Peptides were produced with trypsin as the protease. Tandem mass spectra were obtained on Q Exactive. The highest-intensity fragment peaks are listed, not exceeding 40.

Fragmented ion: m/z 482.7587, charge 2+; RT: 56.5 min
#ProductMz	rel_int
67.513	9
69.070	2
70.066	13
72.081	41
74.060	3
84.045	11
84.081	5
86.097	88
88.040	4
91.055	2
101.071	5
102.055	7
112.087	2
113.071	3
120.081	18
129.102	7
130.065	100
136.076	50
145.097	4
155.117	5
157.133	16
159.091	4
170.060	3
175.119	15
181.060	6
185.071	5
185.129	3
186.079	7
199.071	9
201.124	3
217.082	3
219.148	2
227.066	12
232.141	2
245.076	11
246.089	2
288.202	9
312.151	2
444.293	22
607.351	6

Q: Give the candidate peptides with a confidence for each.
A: EDIYGVLR, 0.98

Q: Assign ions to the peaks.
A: 72.081: Imm-V, 84.045: Imm-E-H2O, 86.097: Imm-L/I, 88.040: Imm-D, 102.055: a1, 112.087: Imm-R-NH3, 136.076: Imm-Y, 175.119: y1, 217.082: a2, 227.066: b2-H2O, 245.076: b2, 288.202: y2, 444.293: y4, 607.351: y5

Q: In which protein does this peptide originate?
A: Prephenate dehydrogenase (BG04_1235, A0A0B6AIW2), residues 333 to 340.

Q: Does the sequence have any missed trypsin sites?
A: Missed sites: 0.

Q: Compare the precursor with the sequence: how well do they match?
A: m/z (calc) = 482.7585; error = +0.3 ppm.